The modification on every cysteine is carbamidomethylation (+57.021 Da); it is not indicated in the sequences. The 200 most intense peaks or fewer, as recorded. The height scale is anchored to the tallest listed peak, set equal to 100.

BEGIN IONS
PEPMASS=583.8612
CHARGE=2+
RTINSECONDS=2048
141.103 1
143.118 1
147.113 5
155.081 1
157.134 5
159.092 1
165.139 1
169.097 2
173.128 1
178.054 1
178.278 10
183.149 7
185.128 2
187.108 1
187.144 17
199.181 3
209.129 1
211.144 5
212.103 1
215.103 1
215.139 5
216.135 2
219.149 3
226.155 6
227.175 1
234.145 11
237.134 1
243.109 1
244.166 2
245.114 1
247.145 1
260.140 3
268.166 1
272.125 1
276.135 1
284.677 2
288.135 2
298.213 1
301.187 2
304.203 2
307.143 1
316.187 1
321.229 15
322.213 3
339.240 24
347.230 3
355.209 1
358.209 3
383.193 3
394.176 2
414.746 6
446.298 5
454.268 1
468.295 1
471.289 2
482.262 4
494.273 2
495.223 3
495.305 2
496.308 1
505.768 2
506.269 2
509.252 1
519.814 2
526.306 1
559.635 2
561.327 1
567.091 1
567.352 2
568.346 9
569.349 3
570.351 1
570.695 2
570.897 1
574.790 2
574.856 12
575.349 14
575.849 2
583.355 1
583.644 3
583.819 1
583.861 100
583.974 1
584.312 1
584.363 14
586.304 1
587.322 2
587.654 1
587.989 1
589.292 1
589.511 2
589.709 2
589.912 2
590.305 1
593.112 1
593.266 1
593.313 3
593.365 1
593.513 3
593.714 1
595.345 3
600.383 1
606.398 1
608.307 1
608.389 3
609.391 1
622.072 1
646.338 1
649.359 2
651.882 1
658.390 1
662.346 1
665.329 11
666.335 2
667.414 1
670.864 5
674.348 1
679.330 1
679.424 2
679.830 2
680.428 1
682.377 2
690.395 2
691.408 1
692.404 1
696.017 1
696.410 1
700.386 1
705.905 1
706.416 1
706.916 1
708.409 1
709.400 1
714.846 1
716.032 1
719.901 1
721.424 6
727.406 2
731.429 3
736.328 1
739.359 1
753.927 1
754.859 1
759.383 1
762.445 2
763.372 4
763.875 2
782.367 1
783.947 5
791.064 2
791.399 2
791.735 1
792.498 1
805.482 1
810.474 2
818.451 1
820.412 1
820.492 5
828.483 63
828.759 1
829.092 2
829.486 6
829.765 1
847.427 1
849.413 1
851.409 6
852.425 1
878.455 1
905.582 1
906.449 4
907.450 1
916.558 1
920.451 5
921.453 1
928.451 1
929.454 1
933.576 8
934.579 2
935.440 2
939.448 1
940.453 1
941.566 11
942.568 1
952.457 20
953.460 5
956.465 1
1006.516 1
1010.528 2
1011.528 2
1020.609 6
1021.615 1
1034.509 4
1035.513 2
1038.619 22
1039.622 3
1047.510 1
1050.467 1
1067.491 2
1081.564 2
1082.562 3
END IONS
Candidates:
- KPIPGIDVLSK [99%]
Modifications: none
Molecular formula: C54H95N13O15
Theoretical neutral mass: 1165.7071 Da
Precursor mass error: +0.7 ppm
Matched intensity: 56%
Bond coverage: 9 of 10
Protein's organism: Homo sapiens
Precursor neutral mass: 1165.708 Da
Residues the ladder does not order: G5-I6
Fragment annotation: 147.113 (y1) | 234.145 (y2) | 347.230 (y3) | 446.298 (y4) | 561.327 (y5) | 731.429 (y7) | 828.483 (y8) | 414.746 (y8^2) | 941.566 (y9) | 471.289 (y9^2) | 1038.619 (y10) | 519.814 (y10^2) | 226.155 (b2) | 339.240 (b3) | 606.398 (b6) | 721.424 (b7) | 820.492 (b8) | 933.576 (b9) | 1020.609 (b10) | 216.135 (y2-H2O) | 810.474 (y8-H2O) | 209.129 (b2-NH3) | 321.229 (b3-H2O) | 322.213 (b3-NH3) | 916.558 (b9-NH3) | 792.498 (a8) | 905.582 (a9) | 574.856 (p-H2O^2) | 575.349 (p-NH3^2) | 583.861 (p^2) | 155.081 (internal PG) | 183.149 (internal PI-CO) | 187.108 (internal DV-CO) | 211.144 (internal PI) | 215.103 (internal DV) | 268.166 (internal IPG) | 383.193 (internal PGID) | 482.262 (internal PGIDV) | 595.345 (internal PGIDVL) | 575.849 (p-NH3^2 isotope) | 584.363 (p^2 isotope) | 829.486 (y8 isotope) | 934.579 (b9 isotope) | 942.568 (y9 isotope) | 1021.615 (b10 isotope) | 1039.622 (y10 isotope)

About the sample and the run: Species in the dataset: Homo sapiens and Mus musculus. Sample details: genotype: JMJD5 wild type. The peptides come from proteins digested with trypsin. Setup: Orbitrap Fusion Lumos, HCD.